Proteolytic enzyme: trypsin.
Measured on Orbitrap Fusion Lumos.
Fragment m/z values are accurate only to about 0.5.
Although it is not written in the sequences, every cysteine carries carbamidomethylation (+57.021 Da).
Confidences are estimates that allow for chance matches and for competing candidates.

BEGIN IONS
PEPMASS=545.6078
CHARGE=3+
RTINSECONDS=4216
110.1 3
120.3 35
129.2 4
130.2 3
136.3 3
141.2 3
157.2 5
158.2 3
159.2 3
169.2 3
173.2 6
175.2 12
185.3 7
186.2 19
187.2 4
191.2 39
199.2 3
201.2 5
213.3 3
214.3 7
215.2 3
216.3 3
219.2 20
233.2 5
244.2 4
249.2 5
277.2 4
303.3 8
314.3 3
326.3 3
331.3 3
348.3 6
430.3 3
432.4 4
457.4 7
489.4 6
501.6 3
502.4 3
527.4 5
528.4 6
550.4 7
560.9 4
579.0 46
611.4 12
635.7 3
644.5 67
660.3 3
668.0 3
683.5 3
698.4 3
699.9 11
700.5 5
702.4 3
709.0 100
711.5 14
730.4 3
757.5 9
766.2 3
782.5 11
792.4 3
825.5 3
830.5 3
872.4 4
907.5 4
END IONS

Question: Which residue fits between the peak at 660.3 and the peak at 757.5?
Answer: A gap of 97.2 fits proline (P), residue mass 97.1.

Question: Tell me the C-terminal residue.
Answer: Residue: arginine (R).

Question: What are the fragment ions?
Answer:
175.2,y1
331.3,y3
432.4,y4
660.3,y6
757.5,y7
457.4,y8++
550.4,y9++
579.0,y10++
644.5,y11++
709.0,y12++
782.5,y13++
219.2,b2
348.3,b3
527.4,y5-H2O
699.9,y12-H2O++
191.2,a2
120.3,Imm-F
159.2,Imm-W

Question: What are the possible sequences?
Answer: {"AFEMGWRPDITGVR": "99%"}

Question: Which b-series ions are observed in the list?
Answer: b2 and b3.